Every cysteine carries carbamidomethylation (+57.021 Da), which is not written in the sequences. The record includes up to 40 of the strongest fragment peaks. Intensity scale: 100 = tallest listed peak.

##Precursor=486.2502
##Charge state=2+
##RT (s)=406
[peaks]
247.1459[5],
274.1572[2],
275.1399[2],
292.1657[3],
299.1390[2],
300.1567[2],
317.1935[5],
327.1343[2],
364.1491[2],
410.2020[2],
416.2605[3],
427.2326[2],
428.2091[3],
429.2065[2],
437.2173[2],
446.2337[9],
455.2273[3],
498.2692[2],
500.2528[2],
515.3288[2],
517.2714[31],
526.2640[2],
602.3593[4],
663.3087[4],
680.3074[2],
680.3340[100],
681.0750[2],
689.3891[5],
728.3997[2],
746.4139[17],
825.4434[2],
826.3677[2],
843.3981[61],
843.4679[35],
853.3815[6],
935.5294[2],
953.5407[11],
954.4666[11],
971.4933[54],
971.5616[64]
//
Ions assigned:
b2-H2O 274.1572
b2-NH3 275.1399
b2 292.1657
internal YY-CO 299.1390
y3 317.1935
internal YY 327.1343
internal YAE 364.1491
a3 427.2326
y4-NH3 429.2065
b3-H2O 437.2173
y4 446.2337
b3 455.2273
a4 498.2692
y5 517.2714
b4 526.2640
y6-NH3 663.3087
y6 680.3340
y7-NH3 826.3677
y7 843.3981
prec 971.4933
Putative peptide: KYYAEAAR
Estimated probability: 99%
Elemental formula: C44H66N12O13
Monoisotopic mass: 970.4872 Da
Error: -1.4 ppm
Matched intensity: 62%
Bonds covered: 5 of 7
Protein: Small ribosomal subunit protein uS4 (rpsD, B2UNG3)
Position in protein: 71-78
Precursor neutral mass: 970.486 Da
Order not fixed by the main ion series: A6-R8

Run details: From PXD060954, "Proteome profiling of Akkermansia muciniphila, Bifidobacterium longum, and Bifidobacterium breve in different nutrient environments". The biological material was derived from Akkermansia muciniphila ATCC BAA-835. Sample conditions: strain: ATCC BAA-835; treatment: monoculture; medium: BHI base medium; material: cell pellet; time: 24 h. Proteolysis: trypsin. Instrument of acquisition: timsTOF Pro.